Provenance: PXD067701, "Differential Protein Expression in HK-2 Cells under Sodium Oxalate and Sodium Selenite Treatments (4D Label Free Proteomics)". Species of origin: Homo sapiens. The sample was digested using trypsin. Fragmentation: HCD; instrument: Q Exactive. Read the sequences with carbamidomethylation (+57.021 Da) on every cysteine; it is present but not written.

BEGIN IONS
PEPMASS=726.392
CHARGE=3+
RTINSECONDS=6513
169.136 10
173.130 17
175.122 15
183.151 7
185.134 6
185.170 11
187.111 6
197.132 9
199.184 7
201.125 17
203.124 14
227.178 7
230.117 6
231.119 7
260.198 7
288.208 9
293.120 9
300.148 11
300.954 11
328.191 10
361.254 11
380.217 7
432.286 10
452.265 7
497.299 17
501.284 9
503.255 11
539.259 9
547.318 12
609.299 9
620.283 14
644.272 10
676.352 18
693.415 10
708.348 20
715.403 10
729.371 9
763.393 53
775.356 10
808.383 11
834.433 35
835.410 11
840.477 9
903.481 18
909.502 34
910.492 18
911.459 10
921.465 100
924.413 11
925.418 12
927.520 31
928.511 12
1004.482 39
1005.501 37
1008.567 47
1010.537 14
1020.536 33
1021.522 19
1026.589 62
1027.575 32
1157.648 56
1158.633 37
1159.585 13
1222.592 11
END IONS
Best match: VIFHPVFSVMVSASEDATIK
Probability correct: 99%
Modified residues: none; Chemical formula: C100H157N23O29S; Calculated mass: 2176.1238 Da; Bonds covered: 14 of 19; Taxon: Homo sapiens
Ion assignments: 921.465 y(9) | 1026.589 b(9) | 763.393 y(7) | 1008.567 b(9)-H2O | 834.433 y(8) | 909.502 b(8)-H2O | 1020.536 y(10) | 927.520 b(8) | 676.352 y(6) | 497.299 b(4) | 547.318 y(5) | 185.170 a(2) | 361.254 y(3) | 432.286 y(4) | 693.415 b(6) | 840.477 b(7) | 260.198 y(2)